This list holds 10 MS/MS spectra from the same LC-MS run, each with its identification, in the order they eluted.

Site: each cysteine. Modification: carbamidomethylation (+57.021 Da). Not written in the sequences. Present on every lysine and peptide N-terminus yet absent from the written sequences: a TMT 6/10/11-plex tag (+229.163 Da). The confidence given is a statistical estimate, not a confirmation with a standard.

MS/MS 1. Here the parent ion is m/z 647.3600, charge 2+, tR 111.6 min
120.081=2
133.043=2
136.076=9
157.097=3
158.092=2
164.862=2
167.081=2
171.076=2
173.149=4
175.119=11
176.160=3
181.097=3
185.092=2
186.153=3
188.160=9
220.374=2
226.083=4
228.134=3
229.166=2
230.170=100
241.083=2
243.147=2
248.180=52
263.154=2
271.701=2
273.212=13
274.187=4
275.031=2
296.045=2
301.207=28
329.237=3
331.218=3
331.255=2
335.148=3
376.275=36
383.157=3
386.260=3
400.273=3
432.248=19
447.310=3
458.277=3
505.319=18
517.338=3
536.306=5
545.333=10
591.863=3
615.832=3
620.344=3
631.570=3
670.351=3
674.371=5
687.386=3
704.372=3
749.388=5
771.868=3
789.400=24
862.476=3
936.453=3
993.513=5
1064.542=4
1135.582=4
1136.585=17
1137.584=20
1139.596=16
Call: AMLEN(deam)EK (confidence 99%)
Modifications: deamidation on N5; Formula: C50[13C]8H98N10[15N]2O18S; Taxon: Homo sapiens; Stretches of unproven order: none
Peak labels: [(230.170, "whole tag"), (273.212, "a(1)"), (301.207, "b(1)"), (376.275, "y(1)"), (432.248, "b(2)"), (505.319, "y(2)"), (517.338, "a(3)"), (545.333, "b(3)"), (620.344, "y(3)"), (674.371, "b(4)"), (749.388, "y(4)"), (789.400, "b(5)"), (862.476, "y(5)"), (993.513, "y(6)")]

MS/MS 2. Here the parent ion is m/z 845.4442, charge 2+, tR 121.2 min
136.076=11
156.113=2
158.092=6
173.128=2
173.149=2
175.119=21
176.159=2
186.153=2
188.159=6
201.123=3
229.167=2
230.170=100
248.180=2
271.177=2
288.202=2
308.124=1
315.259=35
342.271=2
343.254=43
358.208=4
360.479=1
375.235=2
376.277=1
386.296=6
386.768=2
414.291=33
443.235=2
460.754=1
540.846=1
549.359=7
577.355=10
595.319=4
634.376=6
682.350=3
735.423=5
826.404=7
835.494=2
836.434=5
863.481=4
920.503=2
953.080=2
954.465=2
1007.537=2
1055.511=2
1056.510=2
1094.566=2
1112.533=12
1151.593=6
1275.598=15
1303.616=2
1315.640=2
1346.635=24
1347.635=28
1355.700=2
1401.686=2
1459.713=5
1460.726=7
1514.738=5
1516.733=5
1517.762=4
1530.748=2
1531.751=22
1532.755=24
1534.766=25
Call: IAYGTQGSSGYSLR with an M+1 precursor (confidence 99%)
Modifications: only the fixed ones; Formula: C71[13C]4H118N19[15N]O24; Taxon: Homo sapiens; Stretches of unproven order: none
Peak labels: [(136.076, "immonium Y"), (158.092, "y(1)-NH3"), (173.128, "SL-CO internal"), (175.119, "y(1)"), (201.123, "SL internal"), (230.170, "whole tag"), (271.177, "y(2)-NH3"), (288.202, "y(2)"), (308.124, "SGY internal"), (315.259, "a(1)"), (343.254, "b(1)"), (358.208, "y(3)-NH3"), (375.235, "y(3)"), (386.296, "a(2)"), (414.291, "b(2)"), (549.359, "a(3)"), (577.355, "b(3)"), (595.319, "y(5)"), (634.376, "b(4)"), (682.350, "y(6)"), (735.423, "b(5)"), (826.404, "y(8)"), (836.434, "precursor-NH3++"), (863.481, "b(6)"), (920.503, "b(7)"), (954.465, "y(9)"), (1007.537, "b(8)"), (1055.511, "y(10)"), (1056.510, "y(10) isotope"), (1094.566, "b(9)"), (1112.533, "y(11)"), (1151.593, "b(10)"), (1275.598, "y(12)"), (1346.635, "y(13)"), (1347.635, "y(13) isotope"), (1401.686, "b(12)")]

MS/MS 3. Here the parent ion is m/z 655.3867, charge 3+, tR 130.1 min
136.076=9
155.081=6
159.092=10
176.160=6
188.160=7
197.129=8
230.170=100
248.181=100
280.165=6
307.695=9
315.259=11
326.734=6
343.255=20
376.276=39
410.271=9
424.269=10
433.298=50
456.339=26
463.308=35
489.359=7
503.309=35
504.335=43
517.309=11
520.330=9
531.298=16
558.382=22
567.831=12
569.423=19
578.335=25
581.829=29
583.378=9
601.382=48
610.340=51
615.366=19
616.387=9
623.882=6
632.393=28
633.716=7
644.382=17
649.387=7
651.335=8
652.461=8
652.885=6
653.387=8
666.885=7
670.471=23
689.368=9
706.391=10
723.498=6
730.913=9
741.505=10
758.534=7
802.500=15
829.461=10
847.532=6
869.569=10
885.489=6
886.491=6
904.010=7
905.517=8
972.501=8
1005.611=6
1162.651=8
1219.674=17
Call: LLLTAQQM(ox)LQDSK with an M+1 precursor (confidence 90%)
Modifications: oxidation on M8; Formula: C80[13C]8H153N19[15N]2O26S; Taxon: Homo sapiens; Stretches of unproven order: Q7-L9
Peak labels: [(230.170, "whole tag"), (315.259, "a(1)"), (343.255, "b(1)"), (376.276, "y(1)"), (456.339, "b(2)"), (463.308, "y(2)"), (569.423, "b(3)"), (578.335, "y(3)"), (633.716, "precursor-CH4SO+++"), (652.461, "b(4)-H2O"), (670.471, "b(4)"), (689.368, "y(4)-NH3"), (706.391, "y(4)"), (723.498, "b(5)-H2O"), (741.505, "b(5)"), (869.569, "b(6)")]

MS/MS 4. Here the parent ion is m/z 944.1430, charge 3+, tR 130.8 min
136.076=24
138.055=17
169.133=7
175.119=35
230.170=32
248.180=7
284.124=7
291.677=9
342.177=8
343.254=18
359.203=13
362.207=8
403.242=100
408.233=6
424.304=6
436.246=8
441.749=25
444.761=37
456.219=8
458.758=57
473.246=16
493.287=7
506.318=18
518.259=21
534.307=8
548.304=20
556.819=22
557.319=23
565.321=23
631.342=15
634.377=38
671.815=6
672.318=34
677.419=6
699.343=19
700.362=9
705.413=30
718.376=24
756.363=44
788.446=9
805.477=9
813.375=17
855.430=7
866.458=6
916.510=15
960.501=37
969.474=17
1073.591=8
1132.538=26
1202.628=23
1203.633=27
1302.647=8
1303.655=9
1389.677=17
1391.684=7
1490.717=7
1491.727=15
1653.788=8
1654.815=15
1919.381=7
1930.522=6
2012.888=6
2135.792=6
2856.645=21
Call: LYQAM(ox)QPVYTSGIYNVGPENPSR with an M+1 precursor (confidence 95%); or LYQAMQP(ox)VYTSGIYNVGPENPSR with an M+1 precursor (confidence 5%)
Localization is not certain.
Modifications: oxidation on M5; Formula: C123[13C]4H194N31[15N]O39S; Taxon: Homo sapiens; Stretches of unproven order: M5-V8, G12-I13, P18-E19, P21-S22
Peak labels for the first candidate: [(136.076, "immonium Y"), (175.119, "y(1)"), (230.170, "whole tag"), (284.124, "GPE internal"), (342.177, "y(3)-NH3"), (343.254, "b(1)"), (359.203, "y(3)"), (456.219, "y(4)-NH3"), (473.246, "y(4)"), (506.318, "b(2)"), (634.377, "b(3)"), (677.419, "a(4)"), (699.343, "y(6)"), (705.413, "b(4)"), (756.363, "y(7)"), (788.446, "b(5)-CH4SO"), (855.430, "y(8)"), (916.510, "b(6)-CH4SO"), (969.474, "y(9)"), (1132.538, "y(10)"), (1302.647, "y(12)"), (1303.655, "y(12) isotope"), (1389.677, "y(13)"), (1490.717, "y(14)"), (1491.727, "y(14) isotope"), (1653.788, "y(15)")]

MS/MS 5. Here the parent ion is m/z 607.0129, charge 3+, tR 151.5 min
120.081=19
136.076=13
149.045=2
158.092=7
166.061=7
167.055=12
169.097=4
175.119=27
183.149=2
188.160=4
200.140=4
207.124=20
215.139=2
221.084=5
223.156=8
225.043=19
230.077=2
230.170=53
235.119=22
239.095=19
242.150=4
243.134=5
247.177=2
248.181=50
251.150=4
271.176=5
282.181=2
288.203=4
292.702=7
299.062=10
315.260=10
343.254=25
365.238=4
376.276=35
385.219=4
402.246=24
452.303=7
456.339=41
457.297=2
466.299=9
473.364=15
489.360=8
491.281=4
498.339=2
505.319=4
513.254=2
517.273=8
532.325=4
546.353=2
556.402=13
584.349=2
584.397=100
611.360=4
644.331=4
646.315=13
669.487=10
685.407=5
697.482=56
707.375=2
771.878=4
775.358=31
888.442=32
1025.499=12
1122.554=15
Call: LLQLPHIEEDNLR (confidence 99%)
Modifications: only the fixed ones; Formula: C78[13C]4H136N21[15N]O24; Taxon: Homo sapiens; Stretches of unproven order: none
Peak labels: [(158.092, "y(1)-NH3"), (175.119, "y(1)"), (207.124, "PH-CO internal"), (215.139, "IE-CO internal"), (223.156, "HI-CO internal"), (230.077, "DN internal"), (230.170, "whole tag"), (235.119, "PH internal"), (242.150, "LQ internal"), (243.134, "IE internal"), (251.150, "HI internal"), (271.176, "y(2)-NH3"), (288.203, "y(2)"), (315.260, "a(1)"), (343.254, "b(1)"), (385.219, "y(3)-NH3"), (402.246, "y(3)"), (456.339, "b(2)"), (457.297, "b(6)-H2O++"), (466.299, "b(6)++"), (513.254, "y(8)++"), (517.273, "y(4)"), (556.402, "a(3)"), (584.397, "b(3)"), (646.315, "y(5)"), (669.487, "a(4)"), (697.482, "b(4)"), (775.358, "y(6)"), (888.442, "y(7)"), (1025.499, "y(8)"), (1122.554, "y(9)")]

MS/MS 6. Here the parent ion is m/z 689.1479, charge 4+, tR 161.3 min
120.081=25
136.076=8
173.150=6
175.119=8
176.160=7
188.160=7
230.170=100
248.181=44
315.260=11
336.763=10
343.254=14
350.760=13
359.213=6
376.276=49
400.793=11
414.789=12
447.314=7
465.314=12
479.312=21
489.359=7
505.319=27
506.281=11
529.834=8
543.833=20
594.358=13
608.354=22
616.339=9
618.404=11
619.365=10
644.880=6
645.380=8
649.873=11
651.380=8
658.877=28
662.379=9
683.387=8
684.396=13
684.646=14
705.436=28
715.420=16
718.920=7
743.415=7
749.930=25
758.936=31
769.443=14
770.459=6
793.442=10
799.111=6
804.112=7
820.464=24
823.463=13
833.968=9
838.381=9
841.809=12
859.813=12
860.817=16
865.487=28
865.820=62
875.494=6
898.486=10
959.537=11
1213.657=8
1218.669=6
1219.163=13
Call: LKQEEETLSFIRDSLEK with an M+1 precursor (confidence 99%)
Modifications: only the fixed ones; Formula: C114[13C]12H209N26[15N]3O38; Taxon: Homo sapiens; Stretches of unproven order: F10-R12
Peak labels: [(120.081, "immonium F"), (230.170, "whole tag"), (315.260, "a(1)"), (343.254, "b(1)"), (350.760, "b(2)++"), (376.276, "y(1)"), (414.789, "b(3)++"), (479.312, "b(4)++"), (505.319, "y(2)"), (543.833, "b(5)++"), (608.354, "b(6)++"), (618.404, "y(3)"), (649.873, "b(7)-H2O++"), (658.877, "b(7)++"), (662.379, "y(9)++"), (683.387, "b(13)+++"), (684.396, "precursor-H2O++++"), (684.646, "precursor-NH3++++"), (705.436, "y(4)"), (715.420, "b(8)++"), (718.920, "y(10)++"), (749.930, "b(9)-H2O++"), (758.936, "b(9)++"), (769.443, "y(11)++"), (804.112, "y(16)+++"), (820.464, "y(5)"), (823.463, "b(10)-H2O++"), (833.968, "y(12)++"), (898.486, "y(13)++"), (959.537, "y(6)-NH3")]

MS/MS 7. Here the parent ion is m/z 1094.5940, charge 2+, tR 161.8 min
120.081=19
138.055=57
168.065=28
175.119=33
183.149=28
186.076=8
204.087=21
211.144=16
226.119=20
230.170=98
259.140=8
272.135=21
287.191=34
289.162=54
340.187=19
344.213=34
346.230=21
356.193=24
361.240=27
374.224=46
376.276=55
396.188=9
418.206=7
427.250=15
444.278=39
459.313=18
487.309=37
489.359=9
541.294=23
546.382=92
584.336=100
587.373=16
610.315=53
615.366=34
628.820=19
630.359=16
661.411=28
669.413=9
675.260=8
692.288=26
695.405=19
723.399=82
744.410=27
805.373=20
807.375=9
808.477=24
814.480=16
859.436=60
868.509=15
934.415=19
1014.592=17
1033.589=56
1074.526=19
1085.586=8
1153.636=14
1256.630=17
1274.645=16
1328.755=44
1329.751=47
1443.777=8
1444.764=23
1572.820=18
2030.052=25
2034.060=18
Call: GSLQEDSQVTVAIVLENR with an M+1 precursor (confidence 99%)
Modifications: only the fixed ones; Formula: C90[13C]4H160N25[15N]O33; Taxon: Homo sapiens; Stretches of unproven order: S7-Q8, A12-I13, V14-L15
Peak labels: [(175.119, "y(1)"), (230.170, "whole tag"), (272.135, "y(2)-NH3"), (287.191, "b(1)"), (289.162, "y(2)"), (346.230, "a(2)"), (374.224, "b(2)"), (418.206, "y(3)"), (459.313, "a(3)"), (487.309, "b(3)"), (587.373, "a(4)"), (615.366, "b(4)"), (630.359, "y(5)"), (744.410, "b(5)"), (814.480, "y(7)"), (859.436, "b(6)"), (1014.592, "y(9)"), (1074.526, "b(8)"), (1085.586, "precursor-NH3++"), (1256.630, "b(10)-H2O"), (1274.645, "b(10)"), (1328.755, "y(12)"), (1329.751, "y(12) isotope"), (1443.777, "y(13)"), (1572.820, "y(14)")]

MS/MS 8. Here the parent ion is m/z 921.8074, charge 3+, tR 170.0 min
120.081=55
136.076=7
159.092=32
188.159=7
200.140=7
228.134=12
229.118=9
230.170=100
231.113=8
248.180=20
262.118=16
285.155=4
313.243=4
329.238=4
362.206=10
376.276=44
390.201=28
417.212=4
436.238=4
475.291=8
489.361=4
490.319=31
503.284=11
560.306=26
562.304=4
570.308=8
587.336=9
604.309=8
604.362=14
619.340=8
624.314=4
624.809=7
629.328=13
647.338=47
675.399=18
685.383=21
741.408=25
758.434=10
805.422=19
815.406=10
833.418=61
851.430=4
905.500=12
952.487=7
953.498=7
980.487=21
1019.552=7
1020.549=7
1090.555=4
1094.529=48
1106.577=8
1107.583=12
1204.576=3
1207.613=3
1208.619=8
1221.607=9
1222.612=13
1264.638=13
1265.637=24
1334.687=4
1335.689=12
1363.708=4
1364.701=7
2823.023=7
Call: CLGSWFNLGVLDSNFM(ox)ANNK with an M+2 precursor (confidence 85%)
Modifications: oxidation on M16; Formula: C117[13C]8H191N29[15N]2O35S2; Taxon: Homo sapiens; Stretches of unproven order: L11-M16
Peak labels: [(120.081, "immonium F"), (159.092, "immonium W"), (200.140, "NL-CO internal"), (228.134, "NL internal"), (229.118, "LD internal"), (230.170, "whole tag"), (262.118, "FN internal"), (285.155, "NLG internal"), (362.206, "a(1)"), (376.276, "y(1)"), (390.201, "b(1)"), (475.291, "a(2)"), (490.319, "y(2)"), (503.284, "b(2)"), (560.306, "b(3)"), (587.336, "y(3)-NH3"), (604.362, "y(3)"), (619.340, "a(4)"), (629.328, "b(4)-H2O"), (647.338, "b(4)"), (675.399, "y(4)"), (758.434, "y(5)-CH4SO"), (805.422, "a(5)"), (815.406, "b(5)-H2O"), (833.418, "b(5)"), (905.500, "y(6)-CH4SO"), (952.487, "a(6)"), (953.498, "a(6) isotope"), (980.487, "b(6)"), (1019.552, "y(7)-CH4SO"), (1020.549, "y(7)-CH4SO isotope"), (1094.529, "b(7)"), (1106.577, "y(8)-CH4SO"), (1107.583, "y(8)-CH4SO isotope"), (1207.613, "b(8)"), (1208.619, "b(8) isotope"), (1221.607, "y(9)-CH4SO"), (1222.612, "y(9)-CH4SO isotope"), (1264.638, "b(9)"), (1265.637, "b(9) isotope"), (1334.687, "y(10)-CH4SO"), (1335.689, "y(10)-CH4SO isotope"), (1363.708, "b(10)"), (1364.701, "b(10) isotope")]

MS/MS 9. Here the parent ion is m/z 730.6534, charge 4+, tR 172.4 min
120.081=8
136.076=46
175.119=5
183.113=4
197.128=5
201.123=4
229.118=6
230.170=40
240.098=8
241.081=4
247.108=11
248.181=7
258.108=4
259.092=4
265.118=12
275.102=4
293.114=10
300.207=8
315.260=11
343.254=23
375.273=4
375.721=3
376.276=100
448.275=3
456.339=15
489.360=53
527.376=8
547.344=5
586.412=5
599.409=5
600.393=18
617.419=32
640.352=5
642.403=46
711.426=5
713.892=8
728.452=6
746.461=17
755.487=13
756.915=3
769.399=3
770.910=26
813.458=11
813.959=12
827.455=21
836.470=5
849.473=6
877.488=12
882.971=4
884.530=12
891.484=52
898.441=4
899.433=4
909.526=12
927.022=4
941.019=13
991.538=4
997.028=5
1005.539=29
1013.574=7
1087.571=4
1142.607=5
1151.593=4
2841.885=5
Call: IIADLEEEQRNLQVEYEQLK with an M+1 precursor (confidence 99%)
Modifications: only the fixed ones; Formula: C123[13C]8H214N30[15N]2O42; Taxon: Homo sapiens; Stretches of unproven order: Q9-R10
Peak labels: [(136.076, "immonium Y"), (201.123, "DL-CO internal"), (229.118, "DL internal"), (230.170, "whole tag"), (240.098, "EQ-H2O internal"), (241.081, "EE-H2O internal"), (258.108, "EQ internal"), (259.092, "EE internal"), (265.118, "EY-CO internal"), (275.102, "EY-H2O internal"), (293.114, "EY internal"), (315.260, "a(1)"), (343.254, "b(1)"), (376.276, "y(1)"), (456.339, "b(2)"), (489.360, "y(2)"), (527.376, "b(3)"), (599.409, "y(3)-H2O"), (600.393, "y(3)-NH3"), (617.419, "y(3)"), (642.403, "b(4)"), (713.892, "b(10)++"), (728.452, "y(4)-H2O"), (746.461, "y(4)"), (755.487, "b(5)"), (770.910, "b(11)++"), (827.455, "b(12)++"), (882.971, "b(13)-NH3++"), (884.530, "b(6)"), (891.484, "b(13)++"), (909.526, "y(5)"), (941.019, "b(14)++"), (997.028, "b(15)-NH3++"), (1005.539, "b(15)++"), (1013.574, "b(7)"), (1142.607, "b(8)"), (1151.593, "b(17)++")]

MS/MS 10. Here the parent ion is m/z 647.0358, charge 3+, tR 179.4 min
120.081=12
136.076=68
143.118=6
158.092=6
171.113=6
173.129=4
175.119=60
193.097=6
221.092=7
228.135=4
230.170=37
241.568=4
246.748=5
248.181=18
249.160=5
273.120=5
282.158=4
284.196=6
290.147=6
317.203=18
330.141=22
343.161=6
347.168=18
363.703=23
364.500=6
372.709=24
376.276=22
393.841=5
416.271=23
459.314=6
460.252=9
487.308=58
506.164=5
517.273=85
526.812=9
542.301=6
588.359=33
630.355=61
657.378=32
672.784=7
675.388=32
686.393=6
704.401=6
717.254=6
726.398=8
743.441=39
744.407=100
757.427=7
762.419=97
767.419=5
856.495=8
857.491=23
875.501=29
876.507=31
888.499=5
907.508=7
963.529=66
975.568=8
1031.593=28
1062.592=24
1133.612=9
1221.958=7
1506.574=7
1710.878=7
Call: SVATSSIVGYILGLGDR with an M+2 precursor (confidence 99%)
Modifications: only the fixed ones; Formula: C83[13C]4H146N21[15N]O27; Taxon: Homo sapiens; Stretches of unproven order: none
Peak labels: [(136.076, "immonium Y"), (143.118, "VA-CO internal"), (158.092, "y(1)-NH3"), (171.113, "VA internal"), (175.119, "y(1)"), (193.097, "GY-CO internal"), (221.092, "GY internal"), (228.135, "GLG internal"), (230.170, "whole tag"), (273.120, "y(2)-NH3"), (284.196, "ILG internal"), (290.147, "y(2)"), (317.203, "b(1)"), (330.141, "y(3)-NH3"), (343.161, "GLGD internal"), (347.168, "y(3)"), (416.271, "b(2)"), (459.314, "a(3)"), (460.252, "y(4)"), (487.308, "b(3)"), (517.273, "y(5)"), (588.359, "b(4)"), (630.355, "y(6)"), (657.378, "b(5)-H2O"), (675.388, "b(5)"), (743.441, "y(7)"), (744.407, "b(6)-H2O"), (762.419, "b(6)"), (857.491, "b(7)-H2O"), (875.501, "b(7)"), (876.507, "b(7) isotope"), (888.499, "y(8)-H2O"), (963.529, "y(9)"), (1031.593, "b(9)"), (1062.592, "y(10)")]

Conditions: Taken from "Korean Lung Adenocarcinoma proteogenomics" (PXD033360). Taxon: Homo sapiens. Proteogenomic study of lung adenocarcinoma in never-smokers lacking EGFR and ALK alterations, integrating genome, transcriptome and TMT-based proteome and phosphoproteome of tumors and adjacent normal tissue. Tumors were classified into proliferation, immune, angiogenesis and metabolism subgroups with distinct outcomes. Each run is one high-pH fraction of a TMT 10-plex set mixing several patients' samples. The sample: material: lung tissue; clinical group: never-smoker lung adenocarcinoma without EGFR or ALK alteration; extract: tryptic peptides, high-pH reversed-phase fraction, global proteome; fraction: 4. Enzymatic digestion was performed using trypsin. Peptides were fragmented with HCD and the spectra were recorded on Q Exactive.